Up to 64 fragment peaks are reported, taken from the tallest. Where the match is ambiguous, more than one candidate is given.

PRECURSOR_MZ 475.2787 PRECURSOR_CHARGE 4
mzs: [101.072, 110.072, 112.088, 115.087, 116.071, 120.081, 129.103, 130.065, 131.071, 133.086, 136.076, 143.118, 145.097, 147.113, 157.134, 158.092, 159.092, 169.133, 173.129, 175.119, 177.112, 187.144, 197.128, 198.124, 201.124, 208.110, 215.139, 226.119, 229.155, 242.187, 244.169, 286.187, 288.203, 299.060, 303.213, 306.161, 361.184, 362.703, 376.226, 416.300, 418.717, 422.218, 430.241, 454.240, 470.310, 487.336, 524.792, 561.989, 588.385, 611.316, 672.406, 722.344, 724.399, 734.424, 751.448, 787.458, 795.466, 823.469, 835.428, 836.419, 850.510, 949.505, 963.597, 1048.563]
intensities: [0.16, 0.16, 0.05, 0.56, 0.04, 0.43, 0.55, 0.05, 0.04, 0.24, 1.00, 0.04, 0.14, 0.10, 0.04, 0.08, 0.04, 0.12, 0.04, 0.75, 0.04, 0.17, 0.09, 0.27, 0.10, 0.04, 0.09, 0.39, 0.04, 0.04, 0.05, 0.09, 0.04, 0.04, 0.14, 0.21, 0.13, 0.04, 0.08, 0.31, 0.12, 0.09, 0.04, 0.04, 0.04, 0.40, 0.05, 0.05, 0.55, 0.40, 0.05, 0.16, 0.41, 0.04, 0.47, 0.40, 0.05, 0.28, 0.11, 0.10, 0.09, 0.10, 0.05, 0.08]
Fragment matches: y1 = 175.119, y2 = 303.213, y3 = 416.300, y4 = 487.336, y4++ = 244.169, y5 = 588.385, y6 = 751.448, y6++ = 376.226, y7 = 850.510, y8 = 963.597, y13++ = 787.458, b2 = 197.128, b9 = 1048.563, b9++ = 524.792, y1-NH3 = 158.092, y2-NH3 = 286.187, y4-NH3 = 470.310, y6-NH3 = 734.424, a2 = 169.133, int PQ-CO = 198.124, int PQ = 226.119, int LK = 242.187, int PERLD = 611.316, int PERLDL = 724.399, Q immonium = 101.072, R-NH3 immonium = 112.088, Y immonium = 136.076
Sequence: VPQPERLDLVYTALKR (prob. 99%)
PTMs: none | Formula: C86H144N24O24 | Monoisotopic mass: 1897.0785 Da | Error: +3.8 ppm | Share of listed intensity explained: 59% | Bond coverage: 10 of 15 | Taxon: Homo sapiens | Measured neutral mass: 1897.086 Da | Order taken from the database: V1-P2, P4-D8

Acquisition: In terms of species, the sample is from Homo sapiens. Recorded for this sample: material: peripheral blood mononuclear cells; treatment: inflammatory stimulation; extract: cytoplasmic protein fraction; method: Q Exactive, shotgun LC-MS/MS. The digestion used trypsin. Peptide fragmentation: HCD.